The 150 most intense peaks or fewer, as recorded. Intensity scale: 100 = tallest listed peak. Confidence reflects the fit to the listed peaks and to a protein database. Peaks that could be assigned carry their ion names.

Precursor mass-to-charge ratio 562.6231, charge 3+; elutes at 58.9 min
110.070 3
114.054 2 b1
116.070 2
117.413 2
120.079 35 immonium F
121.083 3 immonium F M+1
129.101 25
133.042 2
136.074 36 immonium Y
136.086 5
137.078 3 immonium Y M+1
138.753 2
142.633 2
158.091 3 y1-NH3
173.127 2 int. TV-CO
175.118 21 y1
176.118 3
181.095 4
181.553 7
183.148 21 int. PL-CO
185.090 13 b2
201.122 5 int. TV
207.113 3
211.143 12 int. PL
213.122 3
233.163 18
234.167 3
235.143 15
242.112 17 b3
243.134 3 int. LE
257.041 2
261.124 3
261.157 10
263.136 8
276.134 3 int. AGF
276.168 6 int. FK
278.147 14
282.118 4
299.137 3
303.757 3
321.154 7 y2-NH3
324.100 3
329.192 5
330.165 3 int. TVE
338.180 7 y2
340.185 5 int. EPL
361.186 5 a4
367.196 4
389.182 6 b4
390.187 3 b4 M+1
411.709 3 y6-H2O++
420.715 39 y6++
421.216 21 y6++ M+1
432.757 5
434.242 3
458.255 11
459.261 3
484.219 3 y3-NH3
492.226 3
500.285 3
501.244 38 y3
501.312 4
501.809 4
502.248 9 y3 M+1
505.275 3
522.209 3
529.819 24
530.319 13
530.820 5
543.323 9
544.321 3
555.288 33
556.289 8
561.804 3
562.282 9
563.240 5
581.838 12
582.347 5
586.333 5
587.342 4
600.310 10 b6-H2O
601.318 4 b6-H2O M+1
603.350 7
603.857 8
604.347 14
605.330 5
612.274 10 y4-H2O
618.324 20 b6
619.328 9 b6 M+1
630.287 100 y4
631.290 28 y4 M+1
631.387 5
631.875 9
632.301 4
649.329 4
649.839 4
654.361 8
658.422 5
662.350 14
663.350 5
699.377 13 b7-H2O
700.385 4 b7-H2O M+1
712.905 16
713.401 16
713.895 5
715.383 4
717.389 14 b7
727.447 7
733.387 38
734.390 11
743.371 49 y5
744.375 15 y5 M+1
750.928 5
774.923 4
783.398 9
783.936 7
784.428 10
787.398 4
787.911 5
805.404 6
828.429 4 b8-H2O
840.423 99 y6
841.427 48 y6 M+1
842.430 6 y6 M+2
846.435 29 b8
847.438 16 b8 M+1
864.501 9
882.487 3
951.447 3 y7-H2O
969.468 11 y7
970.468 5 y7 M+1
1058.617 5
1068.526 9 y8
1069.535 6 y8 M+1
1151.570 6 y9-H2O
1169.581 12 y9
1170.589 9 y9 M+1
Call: [Acetyl]-AAGFKTVEPLEYYR
P(correct): 0.99
Elemental formula: C79H116N18O23
Calculated mass: 1684.8461 Da
Matched intensity: 60%
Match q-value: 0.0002
Protein: Exosome complex component RRP43 (EXOSC8, Q96B26)
Taxon: Homo sapiens
Measured neutral mass: 1684.847 Da

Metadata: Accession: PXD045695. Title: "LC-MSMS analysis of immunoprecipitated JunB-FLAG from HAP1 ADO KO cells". The analysed material came from Homo sapiens. Conditions of this sample: strain: HAP1; material: cells; genotype: ADO knockout, transfected with JUNB-FLAG plasmid; health: chronic myelogenous leukemia derived cell line; treatment: non-targeting control siRNA; dose: 25 nM siRNA; medium: IMDM; extract: JUNB-FLAG immunoprecipitation (Flag-Trap), Arg-C digest. Acquisition: HCD on Orbitrap Eclipse.